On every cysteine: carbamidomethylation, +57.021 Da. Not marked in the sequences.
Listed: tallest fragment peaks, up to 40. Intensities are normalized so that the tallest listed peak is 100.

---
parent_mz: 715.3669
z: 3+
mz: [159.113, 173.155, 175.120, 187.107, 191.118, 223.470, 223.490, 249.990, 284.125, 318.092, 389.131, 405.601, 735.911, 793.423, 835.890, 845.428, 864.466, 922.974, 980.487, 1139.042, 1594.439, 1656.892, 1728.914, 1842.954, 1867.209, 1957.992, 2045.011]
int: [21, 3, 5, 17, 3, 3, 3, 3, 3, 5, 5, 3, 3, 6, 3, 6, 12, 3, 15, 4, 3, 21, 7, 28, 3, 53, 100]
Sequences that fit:
1. VSDDAADELRKVLEEVAER (99%)
PTMs: none | Chemical formula: C89H150N26O35 | Precursor mass error: +1.5 ppm | Explained intensity: 83% | Bond coverage: 9 of 18 | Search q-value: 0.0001 | From protein: Archaeal histone (NVIE_010150, A0A060HNU7) | Location: 24-42 | Precursor neutral mass: 2143.079 Da | Order not shown by the fragments: E8-V12, L13-E18
Explained peaks: 159.11 [a2]; 175.12 [y1]; 187.11 [b2]; 284.13 [b3-H2O]; 318.09 [int(SDD)]; 389.13 [int(SDDA)]; 735.91 [y12++]; 793.42 [y13++]; 845.43 [y7]; 864.47 [y15++]; 1656.89 [y14]; 1842.95 [y16]; 1957.99 [y17]; 2045.01 [y18]

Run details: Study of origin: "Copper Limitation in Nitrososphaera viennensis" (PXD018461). Organism of origin: Nitrososphaera viennensis EN76. Sample conditions: strain: EN76; material: cells; treatment: copper limitation (TETA chelator); time: 13 days; extract: TRIzol protein extract. Digest: trypsin. Acquisition was done on Q Exactive Plus. The software merged each recognised isotope cluster into one peak at charge 1.